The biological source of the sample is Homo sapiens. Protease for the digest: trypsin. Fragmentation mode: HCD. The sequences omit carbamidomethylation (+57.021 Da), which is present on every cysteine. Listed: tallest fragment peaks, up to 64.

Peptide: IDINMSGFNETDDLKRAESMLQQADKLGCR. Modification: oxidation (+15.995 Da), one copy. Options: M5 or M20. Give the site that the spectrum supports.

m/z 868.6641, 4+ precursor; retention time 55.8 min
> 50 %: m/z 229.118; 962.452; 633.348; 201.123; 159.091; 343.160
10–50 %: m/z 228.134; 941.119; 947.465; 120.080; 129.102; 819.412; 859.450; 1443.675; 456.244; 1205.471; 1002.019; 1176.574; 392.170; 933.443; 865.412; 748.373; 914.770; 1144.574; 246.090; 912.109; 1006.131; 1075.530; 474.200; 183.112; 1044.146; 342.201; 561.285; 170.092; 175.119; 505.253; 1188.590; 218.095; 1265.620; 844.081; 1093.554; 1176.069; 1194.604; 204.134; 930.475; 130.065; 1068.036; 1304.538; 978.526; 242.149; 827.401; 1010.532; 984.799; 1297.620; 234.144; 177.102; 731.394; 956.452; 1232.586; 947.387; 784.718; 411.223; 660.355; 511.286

The signal assigned to y22(3+) at 865.412, y25(3+) at 962.452 and y20(2+) at 1176.069 is compatible with M20 and not with M5. Result: site M20, IDINMSGFNETDDLKRAESM[+15.9949]LQQADKLGCR.

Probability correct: 99%
Peak annotations: {"Imm-F": 120.08, "y1": 175.12, "a2": 201.12, "NM-CO internal": 218.10, "IN internal": 228.13, "b2": 229.12, "LQ internal": 242.15, "NM internal": 246.09, "b3": 342.20, "DIN internal": 343.16, "y3": 392.17, "b4": 456.24, "DINM internal": 474.20, "y4": 505.25, "y5": 633.35, "y6": 748.37, "y7": 819.41, "y21(3+)": 827.40, "y22(3+)": 865.41, "y24(3+)": 933.44, "y8": 947.47, "y25(3+)": 962.45, "y26(3+)": 1006.13, "y27(3+)": 1044.15, "y18(2+)": 1068.04, "y9": 1075.53, "y20(2+)": 1176.07, "y20(2+)+i": 1176.57, "y22-CH4SO(2+)": 1265.62, "y22(2+)": 1297.62}